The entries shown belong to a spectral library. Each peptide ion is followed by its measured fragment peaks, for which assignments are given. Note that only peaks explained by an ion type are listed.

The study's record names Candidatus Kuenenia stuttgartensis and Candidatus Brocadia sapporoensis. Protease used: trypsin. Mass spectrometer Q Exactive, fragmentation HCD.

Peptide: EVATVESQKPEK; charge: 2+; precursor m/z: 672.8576
129.103;48 "y(1)-H2O" | 130.087;14 "y(1)-NH3" |
147.114;13 "y(1)" | 173.092;17 "internal-AT" |
201.124;100 "a(2)" | 211.108;16 "b(2)-H2O" |
216.100;11 "internal-SQ" | 229.119;55 "b(2)" |
282.148;10 "b(3)-H2O" | 355.197;20 "y(3)-H2O" |
373.209;53 "y(3)" | 383.192;24 "b(4)-H2O" |
501.306;17 "y(4)" | 716.391;29 "y(6)" |
827.419;12 "y(7)-H2O" | 845.441;52 "y(7)" |
944.498;27 "y(8)" | 1045.547;17 "y(9)" |
1116.589;14 "y(10)"
Assignment confidence: 99%

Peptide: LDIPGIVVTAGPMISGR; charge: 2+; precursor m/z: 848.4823
127.087;11 "internal-PG-CO" | 143.118;16 "internal-GI-CO" |
155.082;72 "internal-PG" | 158.092;8 "y(1)-NH3" |
171.114;11 "internal-GI" | 175.120;30 "y(1)" |
185.165;13 "internal-IV-CO" | 201.124;23 "a(2)" |
213.161;9 "internal-IV" | 226.120;7 "internal-AGP" |
229.119;26 "b(2)" | 232.141;7 "y(2)" |
268.167;99 "internal-IPG" | 319.173;15 "y(3)" |
367.235;67 "internal-PGIV" | 381.254;11 "internal-IPGI" |
383.193;12 "internal-DIPG" | 466.305;16 "internal-PGIVV" |
496.278;26 "b(5)" | 660.353;22 "y(6)" |
717.375;66 "y(7)" | 788.412;47 "y(8)" |
889.460;97 "y(9)" | 988.528;100 "y(10)" |
1087.598;88 "y(11)" | 1200.690;10 "y(12)" |
1257.709;18 "y(13)" | 1354.756;42 "y(14)"
Assignment confidence: 99%

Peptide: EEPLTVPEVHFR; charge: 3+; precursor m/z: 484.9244
102.056;16 "a(1)" | 110.072;9 "Imm-H" |
120.081;2 "Imm-F" | 169.134;2 "internal-VP-CO" |
173.129;47 "internal-TV-CO" | 175.120;14 "y(1)" |
183.150;75 "internal-PL-CO" | 187.145;5 "internal-LT-CO" |
197.129;12 "internal-VP" | 199.108;11 "internal-EP-CO" |
201.124;9 "internal-TV" | 211.145;29 "internal-PL" |
215.140;10 "internal-LT" | 227.103;20 "internal-EP" |
230.128;15 "y(3)++" | 231.098;37 "a(2)" |
237.135;3 "internal-VH" | 241.083;17 "b(2)-H2O" |
259.093;11 "b(2)" | 279.662;8 "y(4)++" |
285.135;3 "internal-HF" | 294.182;31 "internal-PLT-H2O" |
312.193;23 "internal-PLT" | 322.188;15 "y(2)" |
326.172;6 "internal-VPE" | 338.136;6 "b(3)-H2O" |
392.710;87 "y(6)++" | 398.894;4 "y(10)+++" |
411.261;7 "internal-PLTV" | 459.248;25 "y(3)" |
463.231;4 "internal-PEVH" | 558.317;32 "y(4)" |
610.299;3 "internal-PEVHF" | 669.346;2 "b(6)" |
687.359;17 "y(5)" | 767.387;6 "y(6)-NH3" |
784.413;100 "y(6)" | 883.482;8 "y(7)" |
984.530;15 "y(8)" | 1097.615;4 "y(9)"
Assignment confidence: 99%

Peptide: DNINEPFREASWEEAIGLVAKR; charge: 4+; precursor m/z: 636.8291
175.120;54 "y(1)" | 202.083;16 "a(2)" |
212.068;14 "b(2)-H2O" | 213.051;22 "b(2)-NH3" |
230.078;60 "b(2)" | 314.173;13 "internal-EAI" |
322.217;14 "y(6)++" | 374.253;16 "y(3)" |
473.323;18 "y(4)" | 586.408;16 "y(5)" |
643.427;100 "y(6)" | 756.515;32 "y(7)" |
827.552;21 "y(8)" | 956.597;21 "y(9)" |
980.027;9 "y(17)++" | 1085.639;13 "y(10)"
Assignment confidence: 99%

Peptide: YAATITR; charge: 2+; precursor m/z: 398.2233
74.061;32 "Imm-T" | 86.097;93 "Imm-L/I" |
112.088;9 "Imm-R-NH3" | 136.076;100 "Imm-Y" |
158.093;9 "y(1)-NH3" | 175.120;43 "y(1)" |
207.114;31 "a(2)" | 235.108;11 "b(2)" |
490.300;7 "y(4)" | 561.340;19 "y(5)" |
632.377;8 "y(6)"
Assignment confidence: 98%

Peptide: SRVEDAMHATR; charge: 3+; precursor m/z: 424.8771
88.040;5 "Imm-D" | 102.056;5 "Imm-E" |
104.054;43 "Imm-M" | 110.072;100 "Imm-H" |
112.088;5 "Imm-R-NH3" | 158.093;6 "y(1)-NH3" |
175.120;25 "y(1)" | 201.124;9 "internal-VE-CO" |
227.115;9 "b(2)-NH3" | 229.119;6 "internal-VE" |
242.636;48 "y(4)++" | 244.144;5 "b(2)" |
276.168;12 "y(2)" | 308.157;4 "y(5)++" |
347.205;50 "y(3)" | 472.254;7 "b(4)" |
484.265;38 "y(4)" | 587.281;52 "b(5)" |
615.307;5 "y(5)" | 658.319;30 "b(6)" |
761.362;13 "a(7)" | 789.359;16 "b(7)"
Assignment confidence: 99%